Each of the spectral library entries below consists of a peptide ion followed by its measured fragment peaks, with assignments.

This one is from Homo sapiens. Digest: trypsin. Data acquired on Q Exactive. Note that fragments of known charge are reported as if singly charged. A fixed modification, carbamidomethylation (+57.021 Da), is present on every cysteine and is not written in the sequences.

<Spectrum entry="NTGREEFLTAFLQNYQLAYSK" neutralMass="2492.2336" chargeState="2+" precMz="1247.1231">
<mz>204.087 216.134 234.144 242.149 243.108 250.118 278.113 292.129 313.187 379.197 397.207 406.171 468.245 519.255 581.328 630.287 647.312 687.306 690.348 692.358 709.386 834.372 872.452 892.936 919.462 947.457 986.494 1030.499 1048.507 1091.552 1101.528 1114.547 1119.543 1227.639 1229.613 1238.147 1238.618 1239.584 1266.610 1351.695 1374.694 1379.691 1445.744 1479.760 1507.751 1546.783 1621.794 1756.861 1767.835 1784.851 1884.936 1885.917 1895.902 1912.916 1998.003 2007.970 2025.988 2026.014 2069.044 2070.018 2097.036 2260.093 2261.124 2493.242</mz>
<intensity>2 2 9 2 1 1 1 2 1 1 13 3 12 2 8 1 1 4 1 2 5 3 4 4 1 5 5 2 7 2 4 3 11 3 1 2 11 1 14 4 3 11 1 2 11 2 8 2 2 6 2 1 4 9 3 4 4 3 2 1 8 1 1 100</intensity>
<ion>"" "y2-H2O" "y2" "int. LQ" "int. QN" "int. NY-CO" "int. NY" "int. YQ" "int. QLA" "y3-H2O" "y3" "int. QNY" "y4" "int. LQNY" "y5" "" "" "b6" "b12++" "y6-NH3" "y6" "b7" "y7" "b15++" "a8" "b8" "y8" "b9-H2O" "b9" "a10" "b10-H2O" "y9" "b10" "y10" "" "" "parent-NH3++" "" "b11" "a12" "y11" "b12" "y12" "a13" "b13" "y13" "b14" "a15" "b15-NH3" "b15" "" "" "b16-NH3" "b16" "a17" "b17-H2O" "" "b17" "a18" "" "b18" "b19" "y19-NH3" "parent"</ion>
</Spectrum>
Match confidence: confident